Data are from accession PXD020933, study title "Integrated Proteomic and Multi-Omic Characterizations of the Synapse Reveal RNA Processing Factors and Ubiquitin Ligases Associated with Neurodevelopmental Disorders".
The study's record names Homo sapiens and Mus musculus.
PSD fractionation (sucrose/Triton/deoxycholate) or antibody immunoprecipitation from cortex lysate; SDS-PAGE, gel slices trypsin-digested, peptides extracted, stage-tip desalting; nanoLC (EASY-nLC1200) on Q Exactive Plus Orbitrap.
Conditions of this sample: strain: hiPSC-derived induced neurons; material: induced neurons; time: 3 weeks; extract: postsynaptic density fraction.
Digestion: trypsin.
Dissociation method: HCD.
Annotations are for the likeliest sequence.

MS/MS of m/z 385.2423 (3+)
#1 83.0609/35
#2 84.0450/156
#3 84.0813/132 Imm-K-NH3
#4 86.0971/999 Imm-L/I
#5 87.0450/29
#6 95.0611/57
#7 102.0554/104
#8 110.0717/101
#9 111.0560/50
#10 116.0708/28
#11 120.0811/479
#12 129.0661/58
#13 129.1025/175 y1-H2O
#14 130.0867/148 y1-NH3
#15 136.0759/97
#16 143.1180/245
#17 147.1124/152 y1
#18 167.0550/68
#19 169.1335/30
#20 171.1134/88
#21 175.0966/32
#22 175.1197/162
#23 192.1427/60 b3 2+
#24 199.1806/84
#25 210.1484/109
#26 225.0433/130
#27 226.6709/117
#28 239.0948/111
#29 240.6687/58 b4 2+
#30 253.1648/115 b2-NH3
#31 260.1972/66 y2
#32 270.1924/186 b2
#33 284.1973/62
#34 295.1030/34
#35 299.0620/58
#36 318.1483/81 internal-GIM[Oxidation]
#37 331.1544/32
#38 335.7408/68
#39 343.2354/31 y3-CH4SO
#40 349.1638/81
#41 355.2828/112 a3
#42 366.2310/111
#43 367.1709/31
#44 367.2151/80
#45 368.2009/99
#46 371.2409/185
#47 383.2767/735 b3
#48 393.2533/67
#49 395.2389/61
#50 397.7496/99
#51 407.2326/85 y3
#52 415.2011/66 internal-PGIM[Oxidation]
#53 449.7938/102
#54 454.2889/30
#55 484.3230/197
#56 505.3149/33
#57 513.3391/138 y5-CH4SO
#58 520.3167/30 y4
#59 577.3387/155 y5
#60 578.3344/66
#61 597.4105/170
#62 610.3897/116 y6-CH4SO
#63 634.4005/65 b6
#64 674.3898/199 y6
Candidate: IRLPPGIM[Oxidation]IK [99%]
PTMs: oxidation on M8
Intensity explained: 49%
Neutral mass: 1152.705 Da
Stretches of unproven order: I1-R2